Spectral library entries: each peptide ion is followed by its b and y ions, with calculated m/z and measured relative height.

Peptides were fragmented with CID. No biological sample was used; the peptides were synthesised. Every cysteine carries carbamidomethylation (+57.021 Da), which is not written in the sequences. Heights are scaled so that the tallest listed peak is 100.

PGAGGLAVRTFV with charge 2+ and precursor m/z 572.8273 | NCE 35
226.119 11 b3
265.155 4 y2
283.140 8 b4
340.162 10 b5
346.708 2 y6++
366.202 3 y3
390.230 12 b9++
431.761 8 y8++
440.754 19 b10++
453.246 30 b6
460.272 2 y9++
495.790 2 y10++
514.288 39 b11++
522.303 38 y4
524.283 27 b7
621.372 51 y5
623.351 21 b8
692.409 100 y6
779.452 16 b9
805.493 26 y7
862.515 27 y8
880.500 9 b10
919.536 39 y9
990.573 29 y10
1027.568 4 b11
1047.595 26 y11

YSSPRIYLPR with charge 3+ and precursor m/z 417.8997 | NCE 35
136.589 18 y2++
175.119 2 y1
251.103 19 b2
272.172 9 y2
331.205 2 y5++
352.690 1 b6++
385.256 6 y3
409.256 2 y6++
457.782 18 y7++
501.298 100 y8++
544.814 96 y9++
548.319 3 y4

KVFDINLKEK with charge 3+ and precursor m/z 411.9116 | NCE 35
147.113 5 y1
228.171 4 b2
259.171 3 y4++
276.155 3 y2
316.192 8 y5++
372.734 100 y6++
404.250 8 y3
430.248 5 y7++
490.266 42 b4
503.782 62 y8++
517.334 16 y4
544.311 8 b9++
553.316 71 y9++
603.350 7 b5
631.377 13 y5
717.393 3 b6
744.461 3 y6
830.477 1 b7
859.488 5 y7

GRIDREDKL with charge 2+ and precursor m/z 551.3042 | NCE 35
214.130 2 b2
260.197 4 y2
299.675 3 b5++
364.196 3 b6++
421.709 100 b7++
442.241 16 b4
485.757 51 b8++
504.266 1 y4
598.342 1 b5
660.367 12 y5
842.411 4 b7
888.479 3 y7

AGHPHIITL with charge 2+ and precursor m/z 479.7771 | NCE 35
233.150 56 y2
266.125 11 b3
307.164 6 b6++
346.234 7 y3
347.218 1 y6++
363.706 24 b7++
414.230 100 b8++
415.748 15 y7++
444.259 2 y8++
459.318 1 y4
500.236 8 b5
613.320 31 b6
693.429 19 y6
726.405 98 b7
827.452 8 b8

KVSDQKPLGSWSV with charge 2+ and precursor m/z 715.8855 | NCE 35
228.171 6 b2
315.203 5 b3
343.695 2 b6++
391.198 7 y3
430.230 100 b4
477.274 1 b9++
478.230 3 y4
501.274 2 y9++
520.790 3 b10++
535.251 5 y5
558.288 17 b5
602.304 4 y11++
613.830 38 b11++
648.335 29 y6
651.838 10 y12++
657.346 38 b12++
686.383 89 b6
745.388 94 y7
783.436 3 b7
873.483 27 y8
896.520 35 b8
953.541 16 b9
1001.541 79 y9
1040.573 22 b10
1116.568 11 y10
1203.600 58 y11
1226.653 5 b11
1302.669 27 y12
1313.685 1 b12

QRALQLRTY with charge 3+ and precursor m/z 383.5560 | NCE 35
143.087 1 b2++
182.081 33 y1
235.148 10 b4++
276.661 20 y4++
283.129 28 y2
285.167 25 b2
299.177 68 b5++
340.690 23 y5++
355.719 29 b6++
356.204 15 b3
397.232 9 y6++
432.751 1 y7++
433.770 9 b7++
439.230 34 y3
469.288 34 b4
484.293 32 b8++
510.801 5 y8++
552.314 100 y4
597.347 7 b5
680.373 13 y5

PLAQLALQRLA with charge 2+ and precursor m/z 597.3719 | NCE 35
211.144 7 b2
282.181 7 b3
359.240 12 y3
410.240 11 b4
487.299 22 y4
492.303 2 y9++
496.306 58 b9++
523.324 18 b5
548.846 3 y10++
552.848 100 b10++
671.420 38 y6
707.445 9 b7
784.504 21 y7
835.504 8 b8
912.562 13 y8
983.600 22 y9
991.605 5 b9
1096.684 2 y10

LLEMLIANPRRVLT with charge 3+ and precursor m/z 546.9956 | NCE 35
227.175 12 b2
356.218 5 b3
371.240 2 y6++
428.262 16 y7++
463.780 13 y8++
487.258 6 b4
488.319 2 y4
520.322 17 y9++
576.864 13 y10++
600.343 3 b5
642.384 21 y11++
706.906 100 y12++
713.427 3 b6
760.461 3 b13++
763.448 14 y13++
784.464 3 b7

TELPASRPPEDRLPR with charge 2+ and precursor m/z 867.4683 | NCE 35
272.172 4 y2
385.256 15 y3
441.234 6 b4
541.357 70 y4
656.384 23 y5
675.344 4 b12++
731.886 9 b13++
752.423 100 y13++
755.405 21 b7
780.412 60 b14++
852.457 6 b8
979.532 13 y8
1078.553 43 b10
1193.580 87 b11
1349.681 4 b12

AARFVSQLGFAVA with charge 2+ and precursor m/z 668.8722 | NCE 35
299.183 1 b3
464.250 2 y5
539.296 11 b10++
545.319 7 b5
574.814 51 b11++
577.334 3 y6
624.348 100 b12++
632.352 2 b6
760.410 4 b7
792.425 3 y8
873.494 8 b8
930.516 3 b9
1077.584 7 b10
1148.621 11 b11

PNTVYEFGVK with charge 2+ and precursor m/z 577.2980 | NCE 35
212.103 25 b2
303.203 4 y3
313.151 20 b3
412.219 13 b4
450.271 24 y4
704.325 7 b6
742.377 100 y6
841.445 42 y7
851.393 2 b7
908.415 2 b8
942.493 81 y8
1007.483 7 b9
1056.536 20 y9

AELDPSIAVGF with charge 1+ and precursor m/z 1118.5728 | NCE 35
429.198 2 b4
506.297 2 y5
526.251 2 b5
613.283 5 b6
690.382 30 y7
726.367 35 b7
797.404 29 b8
805.409 4 y8
896.472 100 b9
918.493 5 y9
953.494 57 b10